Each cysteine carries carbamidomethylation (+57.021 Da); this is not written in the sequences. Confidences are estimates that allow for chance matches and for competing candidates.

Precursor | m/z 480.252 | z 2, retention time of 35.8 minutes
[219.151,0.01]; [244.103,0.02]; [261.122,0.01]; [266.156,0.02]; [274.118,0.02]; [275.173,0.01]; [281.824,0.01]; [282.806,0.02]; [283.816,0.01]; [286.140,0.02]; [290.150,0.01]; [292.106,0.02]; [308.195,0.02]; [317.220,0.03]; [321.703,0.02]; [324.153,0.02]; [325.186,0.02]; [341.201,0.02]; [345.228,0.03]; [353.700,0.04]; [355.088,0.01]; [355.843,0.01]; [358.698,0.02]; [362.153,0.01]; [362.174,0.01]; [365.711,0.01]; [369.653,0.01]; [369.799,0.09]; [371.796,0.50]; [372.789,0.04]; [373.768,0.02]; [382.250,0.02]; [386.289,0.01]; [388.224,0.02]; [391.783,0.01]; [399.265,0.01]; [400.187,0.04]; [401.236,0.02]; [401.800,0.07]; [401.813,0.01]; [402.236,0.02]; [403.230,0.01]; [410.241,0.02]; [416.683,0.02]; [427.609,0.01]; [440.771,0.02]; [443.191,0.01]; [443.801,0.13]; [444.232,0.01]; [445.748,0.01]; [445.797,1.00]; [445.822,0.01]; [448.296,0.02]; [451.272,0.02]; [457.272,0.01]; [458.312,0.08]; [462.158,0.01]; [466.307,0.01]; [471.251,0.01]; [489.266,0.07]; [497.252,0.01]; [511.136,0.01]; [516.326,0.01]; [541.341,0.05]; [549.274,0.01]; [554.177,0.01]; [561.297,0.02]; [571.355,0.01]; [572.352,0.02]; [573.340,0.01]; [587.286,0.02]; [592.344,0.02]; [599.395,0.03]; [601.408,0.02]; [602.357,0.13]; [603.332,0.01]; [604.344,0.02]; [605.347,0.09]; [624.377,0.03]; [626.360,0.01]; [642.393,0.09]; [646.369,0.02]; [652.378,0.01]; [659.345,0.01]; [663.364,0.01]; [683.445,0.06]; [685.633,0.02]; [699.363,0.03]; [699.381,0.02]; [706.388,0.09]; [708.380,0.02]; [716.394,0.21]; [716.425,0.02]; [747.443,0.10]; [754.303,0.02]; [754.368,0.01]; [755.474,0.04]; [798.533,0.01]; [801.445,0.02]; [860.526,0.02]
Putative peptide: GWNLGDIGK
Assignment confidence: 90%
Alternative assignments: n/a
Formula: C43H66N12O13
Calculated mass: 958.4872 Da
Bond coverage: 4 of 8
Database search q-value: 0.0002
Source protein: Hypothetical mannosyltransferase (BruAb1_0552, Q57EJ7)
Residues: 230-238
Protein's organism: Brucella abortus
Precursor neutral mass: 958.489 Da
Order not shown by the fragments: G1-W2, G5-D6, I7-K9
What each peak is:
317.220  y3
489.266  y5
602.357  y6
716.394  y7
358.698  y7^2
244.103  b2
699.363  y7-17
471.251  precursor-18^2

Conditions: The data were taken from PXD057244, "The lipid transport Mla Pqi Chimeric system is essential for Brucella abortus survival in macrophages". The sample was sourced from Brucella abortus. Digestion: trypsin. Acquisition was done on timsTOF Pro.